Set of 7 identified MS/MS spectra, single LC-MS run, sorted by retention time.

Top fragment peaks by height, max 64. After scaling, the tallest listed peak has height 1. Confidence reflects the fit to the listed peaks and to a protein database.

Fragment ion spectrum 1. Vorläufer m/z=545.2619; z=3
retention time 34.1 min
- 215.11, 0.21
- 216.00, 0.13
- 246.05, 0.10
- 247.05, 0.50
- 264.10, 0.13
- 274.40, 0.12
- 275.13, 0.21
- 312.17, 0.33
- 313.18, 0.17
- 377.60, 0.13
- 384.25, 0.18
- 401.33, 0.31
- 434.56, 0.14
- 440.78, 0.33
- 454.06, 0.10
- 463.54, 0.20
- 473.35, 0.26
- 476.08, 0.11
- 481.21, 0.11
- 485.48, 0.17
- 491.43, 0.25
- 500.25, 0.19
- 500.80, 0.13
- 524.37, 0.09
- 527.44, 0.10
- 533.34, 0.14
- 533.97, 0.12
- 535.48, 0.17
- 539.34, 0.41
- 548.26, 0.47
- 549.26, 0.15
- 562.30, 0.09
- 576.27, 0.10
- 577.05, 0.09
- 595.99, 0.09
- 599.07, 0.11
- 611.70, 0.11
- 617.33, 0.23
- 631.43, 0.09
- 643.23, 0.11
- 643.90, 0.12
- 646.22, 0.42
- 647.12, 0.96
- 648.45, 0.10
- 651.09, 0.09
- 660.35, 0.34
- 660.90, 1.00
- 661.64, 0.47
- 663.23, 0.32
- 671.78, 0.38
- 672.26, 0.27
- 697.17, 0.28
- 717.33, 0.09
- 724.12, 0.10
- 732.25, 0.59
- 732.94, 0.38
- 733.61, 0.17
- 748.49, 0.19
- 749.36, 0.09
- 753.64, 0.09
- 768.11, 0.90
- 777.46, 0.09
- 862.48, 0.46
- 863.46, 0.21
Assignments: y3 at 401.33, y4 at 548.26, y5 at 647.12, y6 at 748.49, y7 at 862.48, y8(2+) at 500.25, y12(2+) at 643.23, y13(2+) at 671.78, y14(2+) at 753.64, a2 at 264.10, b2-17 or y4(2+) at 275.13, b12(2+) or b7-18 at 617.33, precursor-18(3+) at 539.34, y4 M+1 at 549.26, y6 M+1 at 749.36, y7 M+1 at 863.46
Candidate: QYGGSAAHNTVFPER, very high, 99%
Error: -0.4 ppm
Share of listed intensity explained: 30%
Cleavages seen: 9 of 14
Taxon: Arabidopsis thaliana
Precursor neutral mass: 1632.764 Da

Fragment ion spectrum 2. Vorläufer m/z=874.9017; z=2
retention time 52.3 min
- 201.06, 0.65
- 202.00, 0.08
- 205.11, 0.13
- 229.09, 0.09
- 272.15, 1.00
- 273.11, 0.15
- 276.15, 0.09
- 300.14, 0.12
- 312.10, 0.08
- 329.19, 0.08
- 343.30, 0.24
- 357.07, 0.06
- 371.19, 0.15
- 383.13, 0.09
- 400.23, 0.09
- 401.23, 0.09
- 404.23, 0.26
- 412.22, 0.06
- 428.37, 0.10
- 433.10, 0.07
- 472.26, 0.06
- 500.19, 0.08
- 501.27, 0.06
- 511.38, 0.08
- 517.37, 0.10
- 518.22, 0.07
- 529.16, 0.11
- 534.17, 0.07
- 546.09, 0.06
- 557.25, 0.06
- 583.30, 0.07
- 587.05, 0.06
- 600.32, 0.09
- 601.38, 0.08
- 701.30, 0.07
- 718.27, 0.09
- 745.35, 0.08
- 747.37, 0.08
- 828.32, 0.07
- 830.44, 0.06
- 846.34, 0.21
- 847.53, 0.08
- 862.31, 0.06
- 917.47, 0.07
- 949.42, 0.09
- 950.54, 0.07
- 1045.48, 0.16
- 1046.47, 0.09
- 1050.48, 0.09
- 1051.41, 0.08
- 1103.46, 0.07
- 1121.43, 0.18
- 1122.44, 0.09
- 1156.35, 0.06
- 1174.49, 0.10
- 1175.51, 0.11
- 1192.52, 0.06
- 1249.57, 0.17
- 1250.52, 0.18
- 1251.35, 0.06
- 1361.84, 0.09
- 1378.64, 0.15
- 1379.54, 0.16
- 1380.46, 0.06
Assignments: y1 at 205.11, y2 at 276.15, y3 at 404.23, y4 at 517.37, y6 at 747.37, y7 at 862.31, y8 at 949.42, y9 at 1050.48, y10 at 1121.43, y11 at 1192.52, y12 at 1249.57, y13 at 1378.64, b2 at 201.06, b3 at 272.15, b4 at 371.19, b5 at 500.19, b6 at 557.25, y10-18 at 1103.46, y11-18 at 1174.49, y11-17 at 1175.51, y16-18(2+) at 830.44, a4 at 343.30, a5 at 472.26, a7 at 600.32, y10 M+1 at 1122.44, y13 M+1 at 1379.54
Candidate: AEAVEGAATSDDDLKAW, very high, 99%
Error: -0.7 ppm
Share of listed intensity explained: 57%
Cleavages seen: 14 of 16
Taxon: Arabidopsis thaliana
Precursor neutral mass: 1747.789 Da

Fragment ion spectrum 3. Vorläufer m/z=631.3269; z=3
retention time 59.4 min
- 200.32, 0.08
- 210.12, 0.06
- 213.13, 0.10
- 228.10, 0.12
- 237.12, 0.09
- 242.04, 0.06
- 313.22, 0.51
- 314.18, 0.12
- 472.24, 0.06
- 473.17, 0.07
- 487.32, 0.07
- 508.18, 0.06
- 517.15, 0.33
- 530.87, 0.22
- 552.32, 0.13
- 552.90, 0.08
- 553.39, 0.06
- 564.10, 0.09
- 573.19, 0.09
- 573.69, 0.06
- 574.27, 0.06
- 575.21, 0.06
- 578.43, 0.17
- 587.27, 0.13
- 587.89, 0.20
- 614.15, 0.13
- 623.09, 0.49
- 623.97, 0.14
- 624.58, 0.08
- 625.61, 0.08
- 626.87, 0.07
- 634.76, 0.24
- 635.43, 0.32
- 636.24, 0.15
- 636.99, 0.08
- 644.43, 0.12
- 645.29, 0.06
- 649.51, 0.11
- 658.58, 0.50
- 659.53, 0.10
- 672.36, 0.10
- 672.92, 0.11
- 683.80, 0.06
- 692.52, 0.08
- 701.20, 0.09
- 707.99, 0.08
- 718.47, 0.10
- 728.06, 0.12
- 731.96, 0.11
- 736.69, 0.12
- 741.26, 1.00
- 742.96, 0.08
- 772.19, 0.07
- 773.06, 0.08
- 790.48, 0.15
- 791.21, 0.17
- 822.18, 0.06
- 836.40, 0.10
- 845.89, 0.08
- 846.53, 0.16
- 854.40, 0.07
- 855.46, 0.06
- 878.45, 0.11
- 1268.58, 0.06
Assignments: y2 at 237.12, y5 at 508.18, y12 at 1268.58, y12(2+) at 634.76, y13(2+) at 692.52, y14(2+) at 741.26, y15(2+) at 790.48, y16(2+) at 854.40, b3 at 313.22, b14(2+) at 736.69, b16(3+) at 552.90, y14-18(2+) at 731.96, b12(2+) or b6 at 624.58
Candidate: AIQVPDPTRGPDHSLAAF, very high, 99%
Error: +0.0 ppm
Share of listed intensity explained: 30%
Cleavages seen: 8 of 17
Taxon: Arabidopsis thaliana
Precursor neutral mass: 1890.959 Da

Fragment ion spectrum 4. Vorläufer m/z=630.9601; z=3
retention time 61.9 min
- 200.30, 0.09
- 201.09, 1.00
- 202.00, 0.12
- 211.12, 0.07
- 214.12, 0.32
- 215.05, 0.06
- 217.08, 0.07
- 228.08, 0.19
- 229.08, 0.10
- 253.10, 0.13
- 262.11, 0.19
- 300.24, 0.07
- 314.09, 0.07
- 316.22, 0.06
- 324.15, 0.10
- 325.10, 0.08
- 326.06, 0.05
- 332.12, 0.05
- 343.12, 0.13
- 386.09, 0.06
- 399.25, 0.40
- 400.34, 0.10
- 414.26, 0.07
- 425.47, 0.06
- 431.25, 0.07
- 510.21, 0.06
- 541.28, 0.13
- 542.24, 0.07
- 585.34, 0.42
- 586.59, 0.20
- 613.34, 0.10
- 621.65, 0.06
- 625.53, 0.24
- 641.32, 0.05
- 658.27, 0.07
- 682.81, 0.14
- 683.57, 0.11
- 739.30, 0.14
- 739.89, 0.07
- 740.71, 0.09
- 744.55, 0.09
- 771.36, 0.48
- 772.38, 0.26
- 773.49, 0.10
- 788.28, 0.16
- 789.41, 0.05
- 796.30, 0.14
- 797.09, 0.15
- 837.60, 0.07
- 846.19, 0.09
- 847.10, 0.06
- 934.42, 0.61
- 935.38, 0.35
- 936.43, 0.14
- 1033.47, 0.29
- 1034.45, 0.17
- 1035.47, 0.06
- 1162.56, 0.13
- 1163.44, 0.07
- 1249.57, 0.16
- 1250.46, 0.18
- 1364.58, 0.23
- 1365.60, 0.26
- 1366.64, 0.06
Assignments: y2 at 262.11, y3 at 399.25, y3(2+) at 200.30, y4 at 585.34, y5 at 771.36, y6 at 934.42, y7 at 1033.47, y8 at 1162.56, y9 at 1249.57, y9(2+) at 625.53, y10 at 1364.58, y10(2+) at 682.81, y11(2+) at 739.30, y12(2+) at 796.30, y13(2+) at 846.19, b2 at 201.09, b3 at 300.24, b4 at 414.26, b5-17 at 510.21, y3 M+1 at 400.34, y5 M+1 at 772.38, y6 M+1 at 935.38, y7 M+1 at 1034.45, y8 M+1 at 1163.44
Candidate: AEVNLDSEVYWWHDK, very high, 99%
Error: +0.0 ppm
Share of listed intensity explained: 59%
Cleavages seen: 12 of 14
Precursor neutral mass: 1889.858 Da

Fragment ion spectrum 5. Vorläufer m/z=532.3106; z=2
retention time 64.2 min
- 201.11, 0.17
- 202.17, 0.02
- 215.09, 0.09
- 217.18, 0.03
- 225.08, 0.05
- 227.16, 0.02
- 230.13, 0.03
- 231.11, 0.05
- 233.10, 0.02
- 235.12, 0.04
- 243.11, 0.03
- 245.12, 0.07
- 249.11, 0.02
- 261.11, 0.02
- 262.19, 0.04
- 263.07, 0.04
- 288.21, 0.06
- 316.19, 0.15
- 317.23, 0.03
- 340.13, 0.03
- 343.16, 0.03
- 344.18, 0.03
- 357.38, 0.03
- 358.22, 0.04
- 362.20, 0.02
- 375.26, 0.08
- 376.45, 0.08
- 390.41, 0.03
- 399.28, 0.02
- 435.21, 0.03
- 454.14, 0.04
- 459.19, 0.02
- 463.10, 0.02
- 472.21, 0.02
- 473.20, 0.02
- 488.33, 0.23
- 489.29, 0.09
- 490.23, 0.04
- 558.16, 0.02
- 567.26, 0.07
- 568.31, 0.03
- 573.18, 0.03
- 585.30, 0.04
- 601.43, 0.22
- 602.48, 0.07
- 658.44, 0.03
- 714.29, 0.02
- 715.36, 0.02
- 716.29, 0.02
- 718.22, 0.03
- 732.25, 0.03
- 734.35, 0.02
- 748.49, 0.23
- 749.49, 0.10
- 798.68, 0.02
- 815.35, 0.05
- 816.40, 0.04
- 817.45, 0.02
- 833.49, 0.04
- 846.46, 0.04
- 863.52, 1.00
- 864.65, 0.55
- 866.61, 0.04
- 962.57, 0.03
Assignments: y2 at 262.19, y3 at 375.26, y4 at 488.33, y5 at 601.43, y6 at 748.49, y7 at 863.52, y8 at 962.57, b2 at 201.11, b3 at 316.19, y2-17 at 245.12, y3-17 at 358.22, y7-17 at 846.46, a3 at 288.21, a4 at 435.21, y4 M+1 at 489.29, y5 M+1 at 602.48, y6 M+1 at 749.49, y7 M+1 at 864.65
Candidate: TVDFILISR, very high, 99%
Error: -0.7 ppm
Share of listed intensity explained: 68%
Cleavages seen: 7 of 8
Precursor neutral mass: 1062.607 Da

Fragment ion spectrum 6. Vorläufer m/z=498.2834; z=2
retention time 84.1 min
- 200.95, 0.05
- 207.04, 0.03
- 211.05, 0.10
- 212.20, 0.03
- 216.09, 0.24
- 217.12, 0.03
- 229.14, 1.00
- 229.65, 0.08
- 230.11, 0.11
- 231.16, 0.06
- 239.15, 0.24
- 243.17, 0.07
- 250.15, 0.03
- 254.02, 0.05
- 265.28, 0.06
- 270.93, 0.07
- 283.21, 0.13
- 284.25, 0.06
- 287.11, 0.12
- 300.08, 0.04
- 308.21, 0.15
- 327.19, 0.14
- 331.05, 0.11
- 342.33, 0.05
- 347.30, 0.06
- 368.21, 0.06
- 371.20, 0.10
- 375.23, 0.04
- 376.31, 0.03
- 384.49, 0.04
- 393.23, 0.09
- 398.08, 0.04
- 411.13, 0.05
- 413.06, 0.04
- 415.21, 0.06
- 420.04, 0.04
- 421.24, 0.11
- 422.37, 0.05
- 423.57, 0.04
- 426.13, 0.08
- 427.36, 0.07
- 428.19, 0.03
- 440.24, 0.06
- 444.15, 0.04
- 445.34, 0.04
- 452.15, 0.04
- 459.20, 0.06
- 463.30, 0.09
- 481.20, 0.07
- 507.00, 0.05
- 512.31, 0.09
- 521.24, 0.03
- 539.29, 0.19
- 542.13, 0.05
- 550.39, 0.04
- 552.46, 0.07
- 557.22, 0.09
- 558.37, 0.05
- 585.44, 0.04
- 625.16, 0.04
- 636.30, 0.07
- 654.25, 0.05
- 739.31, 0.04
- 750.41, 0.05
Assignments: y2 at 229.14, y3 at 342.33, y5 at 552.46, b3 at 216.09, b5 at 444.15, b6 at 557.22, b7 at 654.25, y2-18 at 211.05, y4-18 at 421.24, b5-18 at 426.13, b6-18 at 539.29, b7-18 at 636.30
Candidate: SGAMPLPLPL, very high, 99%
Error: +0.1 ppm
Share of listed intensity explained: 38%
Cleavages seen: 5 of 9
Precursor neutral mass: 994.552 Da

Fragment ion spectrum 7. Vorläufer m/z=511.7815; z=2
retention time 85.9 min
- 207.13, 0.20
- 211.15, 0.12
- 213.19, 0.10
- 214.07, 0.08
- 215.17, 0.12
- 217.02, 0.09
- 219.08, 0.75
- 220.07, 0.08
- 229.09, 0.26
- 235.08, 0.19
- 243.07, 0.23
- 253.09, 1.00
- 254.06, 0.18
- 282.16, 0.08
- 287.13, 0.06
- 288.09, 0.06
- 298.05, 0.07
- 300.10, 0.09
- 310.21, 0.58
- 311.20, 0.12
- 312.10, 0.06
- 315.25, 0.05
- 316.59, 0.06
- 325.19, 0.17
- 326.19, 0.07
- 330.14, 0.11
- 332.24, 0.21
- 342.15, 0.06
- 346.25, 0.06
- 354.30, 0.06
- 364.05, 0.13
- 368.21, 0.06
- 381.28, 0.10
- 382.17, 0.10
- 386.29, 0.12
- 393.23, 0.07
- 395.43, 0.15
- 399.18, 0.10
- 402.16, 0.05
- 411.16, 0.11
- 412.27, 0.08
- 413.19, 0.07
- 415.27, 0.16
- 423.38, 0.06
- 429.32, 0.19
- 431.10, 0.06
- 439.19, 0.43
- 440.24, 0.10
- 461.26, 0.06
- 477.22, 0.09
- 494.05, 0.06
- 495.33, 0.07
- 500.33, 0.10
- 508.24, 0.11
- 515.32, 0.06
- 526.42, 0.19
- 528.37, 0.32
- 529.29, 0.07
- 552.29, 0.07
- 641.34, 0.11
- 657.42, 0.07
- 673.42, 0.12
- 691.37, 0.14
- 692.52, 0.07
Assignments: y2 at 253.09, y3 at 382.17, y4 at 495.33, y6 at 691.37, b2 at 219.08, b3 at 332.24, b4 at 429.32, b5 at 528.37, b6 at 641.34, y2-18 at 235.08, y4-18 at 477.22, y6-18 at 673.42, b5 M+1 at 529.29, y6 M+1 at 692.52
Candidate: AFLPVIESF, very high, 99%
Error: +0.0 ppm
Share of listed intensity explained: 37%
Cleavages seen: 6 of 8
Precursor neutral mass: 1021.548 Da

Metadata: Taxon: Arabidopsis thaliana. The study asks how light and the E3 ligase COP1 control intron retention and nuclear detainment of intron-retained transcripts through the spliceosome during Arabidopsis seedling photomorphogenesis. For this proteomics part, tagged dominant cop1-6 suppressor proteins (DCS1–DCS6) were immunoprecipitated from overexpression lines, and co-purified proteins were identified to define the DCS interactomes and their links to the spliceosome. Recorded for this sample: genotype: DCS6 overexpression (YFP tag); treatment: immunoprecipitation bait DCS6 (YFP tag). Proteolysis: trypsin. Run on Orbitrap Fusion, fragmented with HCD. Fragment tolerance: 0.5 m/z.